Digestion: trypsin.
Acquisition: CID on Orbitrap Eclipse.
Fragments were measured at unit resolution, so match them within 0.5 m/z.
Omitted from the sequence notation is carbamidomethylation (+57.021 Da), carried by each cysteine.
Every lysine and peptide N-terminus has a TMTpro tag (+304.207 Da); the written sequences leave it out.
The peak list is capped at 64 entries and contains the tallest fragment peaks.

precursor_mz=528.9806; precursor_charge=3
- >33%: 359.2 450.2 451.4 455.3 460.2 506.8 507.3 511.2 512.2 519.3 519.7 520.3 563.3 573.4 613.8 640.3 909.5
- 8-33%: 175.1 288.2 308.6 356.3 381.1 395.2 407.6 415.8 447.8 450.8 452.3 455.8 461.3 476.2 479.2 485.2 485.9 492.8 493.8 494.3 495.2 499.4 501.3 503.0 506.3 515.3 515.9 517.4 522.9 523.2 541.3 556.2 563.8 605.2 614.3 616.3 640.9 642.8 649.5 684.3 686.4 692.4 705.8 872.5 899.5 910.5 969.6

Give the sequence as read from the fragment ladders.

The precursor at m/z 528.9806 with charge 3+ has a neutral mass of 1583.920 Da.

The y ladder begins at 19.018 (water plus a proton) and is read from the C-terminus:
y1 175.1: +156.1 = R
y2 288.2: +113.1 = L/I
y3 359.2: +71.0 = A
y4 460.2: +101.0 = T
y5 573.4: +113.2 = L/I
y6 686.4: +113.0 = L/I
y? 872.5: +186.1 = a gap that fits W, or A + D, or E + G, or S + V (order open)
y? 969.6: +97.1 = P
MH+ - last y ion: 615.3 = a stretch that the mass alone does not identify

b series, N-terminal residue first, counted from a proton (1.007):
b2 519.3: +518.3 = a gap that fits D + V, or L/I + T, after taking off the terminal +304.21 (order open)
b3 616.3: +97.0 = P
b? 899.5: +283.2 = a gap that fits P + W (order open)

These singly charged ions give only part of the sequence: [518.3 Da]PP[186.1 Da]LLTALR. Any L could be I.

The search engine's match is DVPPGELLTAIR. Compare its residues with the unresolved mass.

(tmtpro)-DV accounts for the 518.3 gap (calc. 518.303).
GE accounts for the 186.1 gap (calc. 186.064).
The whole peptide comes to 1583.921 Da, against 1583.920 measured.

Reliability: confident, 99%
Ions assigned:
175.1 → y1
288.2 → y2
359.2 → y3
460.2 → y4
573.4 → y5
686.4 → y6
872.5 → y8
969.6 → y9
485.2 → y9++
519.3 → b2
616.3 → b3
899.5 → b6
450.2 → b6++
506.8 → b7++
563.3 → b8++
613.8 → b9++
649.5 → b10++
705.8 → b11++
501.3 → b2-H2O
640.3 → b10-H2O++
523.2 → precursor-H2O+++
461.3 → y4 isotope